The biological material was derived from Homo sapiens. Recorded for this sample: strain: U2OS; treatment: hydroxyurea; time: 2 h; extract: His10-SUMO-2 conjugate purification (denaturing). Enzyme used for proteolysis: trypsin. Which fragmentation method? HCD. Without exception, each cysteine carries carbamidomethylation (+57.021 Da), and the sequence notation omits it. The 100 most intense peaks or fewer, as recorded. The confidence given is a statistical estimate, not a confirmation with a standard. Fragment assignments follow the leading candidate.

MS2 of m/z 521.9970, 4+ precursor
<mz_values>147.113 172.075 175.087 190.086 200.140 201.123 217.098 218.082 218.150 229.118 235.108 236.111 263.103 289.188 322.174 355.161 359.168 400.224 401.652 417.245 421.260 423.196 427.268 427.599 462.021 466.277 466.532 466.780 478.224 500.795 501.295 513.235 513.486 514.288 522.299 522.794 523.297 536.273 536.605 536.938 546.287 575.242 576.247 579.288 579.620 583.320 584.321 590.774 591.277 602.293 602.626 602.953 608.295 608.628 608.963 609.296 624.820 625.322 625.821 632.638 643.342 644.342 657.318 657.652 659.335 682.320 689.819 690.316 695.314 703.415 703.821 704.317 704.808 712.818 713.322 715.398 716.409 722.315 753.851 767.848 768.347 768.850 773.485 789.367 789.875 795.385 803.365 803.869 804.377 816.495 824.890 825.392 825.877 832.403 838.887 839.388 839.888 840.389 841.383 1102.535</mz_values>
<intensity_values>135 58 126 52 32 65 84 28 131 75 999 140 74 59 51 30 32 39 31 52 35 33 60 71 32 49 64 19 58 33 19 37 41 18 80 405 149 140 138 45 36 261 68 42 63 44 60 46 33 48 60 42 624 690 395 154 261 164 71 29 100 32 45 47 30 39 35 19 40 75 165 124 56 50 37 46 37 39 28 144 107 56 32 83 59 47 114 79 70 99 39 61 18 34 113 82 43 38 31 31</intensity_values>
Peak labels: y1 +K = 147.113; y2 +A = 218.150; y3 +A = 289.188; y4 +Q = 417.245; y5 +E = 546.287; y6 +P = 643.342; y6^2 = 322.174; y11^2 = 624.820; y14^3 +SRN[+0.9840] = 536.273; y15^3 +E = 579.288; y16^3 +S = 608.295; y17^3 +F = 657.318; b2 +DF = 263.103; b6 = 722.315; y2-H2O = 200.140; y2-NH3 = 201.123; y4-NH3 = 400.224; y14-NH3^2 = 795.385; b12-H2O^2 = 712.818; a2 = 235.108; int PEQ = 355.161; int SRN[+0.9840] = 359.168; a2 13C = 236.111; y14^3 13C = 536.605; y14^3 13C2 = 536.938; y15^3 13C = 579.620; y16^3 13C = 608.628; y16^3 13C2 = 608.963; y16^3 13C3 = 609.296; y11^2 13C = 625.322; y11^2 13C2 = 625.821; y6 13C = 644.342; y17^3 13C = 657.652; b12-H2O^2 13C = 713.322
Likeliest peptide: DFSESRN[+0.9840]NRFSTPEQAAK, 85%; or DFSESRNN[+0.9840]RFSTPEQAAK, 10%
These differ only in where the modification sits.
Chemical formula: C87H133N27O33
Theoretical neutral mass: 2083.9559 Da
Error: +1.4 ppm
Precursor neutral mass: 2083.959 Da